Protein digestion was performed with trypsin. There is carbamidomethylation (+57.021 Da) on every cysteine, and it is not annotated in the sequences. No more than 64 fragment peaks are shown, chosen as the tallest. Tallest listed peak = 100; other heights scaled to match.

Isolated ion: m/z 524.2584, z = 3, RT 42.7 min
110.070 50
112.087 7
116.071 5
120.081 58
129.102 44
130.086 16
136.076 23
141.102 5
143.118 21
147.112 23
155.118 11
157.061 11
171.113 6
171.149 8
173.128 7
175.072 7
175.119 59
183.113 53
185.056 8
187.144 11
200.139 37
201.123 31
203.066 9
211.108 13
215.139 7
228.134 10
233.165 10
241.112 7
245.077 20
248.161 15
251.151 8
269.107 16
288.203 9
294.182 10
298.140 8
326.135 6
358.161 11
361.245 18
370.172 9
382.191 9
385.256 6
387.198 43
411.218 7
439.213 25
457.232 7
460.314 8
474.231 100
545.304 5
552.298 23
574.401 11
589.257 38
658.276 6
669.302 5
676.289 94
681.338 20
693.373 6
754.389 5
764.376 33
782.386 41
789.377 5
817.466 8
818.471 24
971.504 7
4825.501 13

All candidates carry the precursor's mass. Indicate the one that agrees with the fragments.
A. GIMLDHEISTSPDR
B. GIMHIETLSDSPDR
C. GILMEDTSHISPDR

Select B (GIMHIETLSDSPDR). The counts of b and y ions that match are 4 for A, 11 for B and 4 for C.

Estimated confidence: 0.99
Annotation:
474.231: y4
676.289: y6
175.119: y1
183.113: int. LS-H2O
110.070: imm H
387.198: y3
782.386: b7
589.257: y5
764.376: b7-H2O
201.123: int. LS
439.213: b4
552.298: b5
143.118: a2
681.338: b6
269.107: int. MH
187.144: int. TL-CO
203.066: int. SD
382.191: int. IMH
370.172: y3-NH3
185.056: int. SD-H2O
251.151: int. HI
215.139: int. TL
173.128: int. LS-CO
175.072: int. SD-CO
112.087: imm R-NH3
411.218: a4
241.112: int. MH-CO
171.113: b2
658.276: y6-H2O
789.377: y7
754.389: a7